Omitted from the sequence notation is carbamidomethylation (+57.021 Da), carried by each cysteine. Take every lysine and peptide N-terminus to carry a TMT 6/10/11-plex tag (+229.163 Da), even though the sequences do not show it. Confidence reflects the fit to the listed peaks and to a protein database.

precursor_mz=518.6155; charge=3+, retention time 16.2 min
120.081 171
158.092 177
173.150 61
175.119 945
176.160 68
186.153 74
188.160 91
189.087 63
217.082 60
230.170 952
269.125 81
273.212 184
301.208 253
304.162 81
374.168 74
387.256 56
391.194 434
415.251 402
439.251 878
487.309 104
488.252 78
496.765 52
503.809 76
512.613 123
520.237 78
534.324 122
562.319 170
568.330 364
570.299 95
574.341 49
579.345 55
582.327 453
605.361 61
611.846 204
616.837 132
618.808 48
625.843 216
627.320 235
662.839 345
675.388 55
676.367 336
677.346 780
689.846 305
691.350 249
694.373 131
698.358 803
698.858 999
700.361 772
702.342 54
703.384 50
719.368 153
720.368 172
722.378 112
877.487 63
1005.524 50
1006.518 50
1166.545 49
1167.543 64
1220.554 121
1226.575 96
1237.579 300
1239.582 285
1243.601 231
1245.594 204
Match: ANFDKESER [99%]
Mods: only the fixed ones
Formula: C61[13C]8H110N16[15N]2O22
Monoisotopic mass: 1552.8251 Da
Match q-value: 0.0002
Protein match: Importin subunit beta-1 (Kpnb1, P52296)
Protein positions: 206-214
Observed mass: 1552.825 Da
Order not shown by the fragments: none
Interpreted peaks: {"230.17": "intact tag", "175.12": "y1", "439.25": "y5++", "677.35": "b4", "582.33": "b6++", "391.19": "y3", "415.25": "b2", "301.21": "b1", "627.32": "y8++", "625.84": "b7++", "273.21": "a1", "158.09": "y1-NH3", "120.08": "Imm-F", "562.32": "b3", "616.84": "b7-H2O++", "512.61": "prec-H2O+++", "534.32": "a3", "487.31": "KE internal", "570.30": "y7++", "304.16": "y2", "488.25": "y6-NH3++", "520.24": "y4", "374.17": "y3-NH3", "189.09": "ES-CO internal", "877.49": "y5", "217.08": "ES internal", "387.26": "a2", "496.77": "y6++", "703.38": "KESE internal", "574.34": "KES internal", "618.81": "y8-NH3++"}

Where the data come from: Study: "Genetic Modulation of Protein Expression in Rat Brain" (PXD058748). The sample analysed here came from Rattus norvegicus. The sample: material: whole brain. Digest: trypsin. Peptides were fragmented with HCD and the spectra were recorded on Orbitrap Fusion.